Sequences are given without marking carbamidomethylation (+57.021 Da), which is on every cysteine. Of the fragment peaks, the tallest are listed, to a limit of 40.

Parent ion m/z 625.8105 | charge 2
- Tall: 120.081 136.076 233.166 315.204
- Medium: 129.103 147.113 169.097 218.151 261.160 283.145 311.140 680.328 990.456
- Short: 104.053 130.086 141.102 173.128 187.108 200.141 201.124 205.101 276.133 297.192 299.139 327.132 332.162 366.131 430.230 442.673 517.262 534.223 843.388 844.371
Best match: FLFYYSDPAK
Est. probability: 99%
Other contenders: none close
Modified residues: none
Molecular formula: C63H83N11O16
Theoretical neutral mass: 1249.6019 Da
Share of listed intensity explained: 94%
Bonds covered: 8 of 9
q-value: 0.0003
Precursor neutral mass: 1249.606 Da
Assignments:
* 147.11 = y1
* 218.15 = y2
* 315.20 = y3
* 430.23 = y4
* 517.26 = y5
* 680.33 = y6
* 843.39 = y7
* 990.46 = y8
* 261.16 = b2
* 129.10 = y1-H2O
* 130.09 = y1-NH3
* 200.14 = y2-H2O
* 201.12 = y2-NH3
* 297.19 = y3-H2O
* 233.17 = a2
* 141.10 = int(PA-CO)
* 169.10 = int(PA)
* 283.15 = int(FY-CO)
* 299.14 = int(YY-CO)
* 311.14 = int(FY)
* 327.13 = int(YY)
* 366.13 = int(YSD)
* 120.08 = imm(F)
* 136.08 = imm(Y)

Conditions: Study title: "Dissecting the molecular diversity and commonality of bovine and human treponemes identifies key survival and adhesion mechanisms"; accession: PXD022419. Recorded for this sample: material: cell pellet. Proteins were subjected to digestion with trypsin. Acquisition instrument: Q Exactive.